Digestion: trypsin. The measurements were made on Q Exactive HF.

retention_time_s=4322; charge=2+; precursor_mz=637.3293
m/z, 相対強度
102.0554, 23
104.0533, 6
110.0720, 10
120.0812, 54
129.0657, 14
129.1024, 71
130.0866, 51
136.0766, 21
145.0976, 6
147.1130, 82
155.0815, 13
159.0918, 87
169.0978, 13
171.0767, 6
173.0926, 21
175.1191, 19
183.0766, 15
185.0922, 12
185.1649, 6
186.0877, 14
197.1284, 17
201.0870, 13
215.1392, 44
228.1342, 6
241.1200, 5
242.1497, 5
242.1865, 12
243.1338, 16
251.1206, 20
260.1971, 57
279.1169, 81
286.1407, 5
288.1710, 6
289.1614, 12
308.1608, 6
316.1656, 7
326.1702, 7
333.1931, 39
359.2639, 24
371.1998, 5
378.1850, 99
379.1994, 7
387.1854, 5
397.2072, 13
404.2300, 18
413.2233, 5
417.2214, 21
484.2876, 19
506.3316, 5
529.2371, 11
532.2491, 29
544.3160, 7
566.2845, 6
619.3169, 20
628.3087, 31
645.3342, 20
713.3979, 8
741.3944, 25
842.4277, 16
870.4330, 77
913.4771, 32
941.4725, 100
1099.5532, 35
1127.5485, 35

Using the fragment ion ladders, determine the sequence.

The uncharged mass of the precursor at m/z 637.3293 (2+) is 1272.644 Da.

y ladder, starting at 19.018 for water plus a proton, read from the C-terminus:
y1 147.1130: +128.0952 = K
y2 333.1931: +186.0801 = W
y3 404.2300: +71.0369 = A
Last y ion to whole peptide (MH+): 869.42 = a gap, not read here

b ions, from the N-terminus, starting at a proton (1.007):
b 529.2371: +528.2298 = a gap, not read here
b 628.3087: +99.0716 = V
b 741.3944: +113.0857 = L/I
b 870.4330: +129.0386 = E
b 941.4725: +71.0395 = A
b 1127.5485: +186.0760 = W
(MH+ - H2O) less the final b ion: 128.09 = K

The steps fix (528.2298 Da)VLEAWK, where a mass stands for residues that they leave open. Mass does not tell L from I, so L stands for either.

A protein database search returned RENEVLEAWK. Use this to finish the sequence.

RENE weighs 528.229, for the gap of 528.2298.
The peptide's calculated mass is 1272.646 Da.

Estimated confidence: 99%
Assigned peaks:
y1: 147.1130
y2: 333.1931
y3: 404.2300
b4: 529.2371
b5: 628.3087
b6: 741.3944
b6^2: 371.1998
b7: 870.4330
b8: 941.4725
b9: 1127.5485
y1-H2O: 129.1024
y1-NH3: 130.0866
y2-NH3: 316.1656
y9-H2O: 1099.5532
a6: 713.3979
a8: 913.4771
Imm-E: 102.0554
Imm-W: 159.0918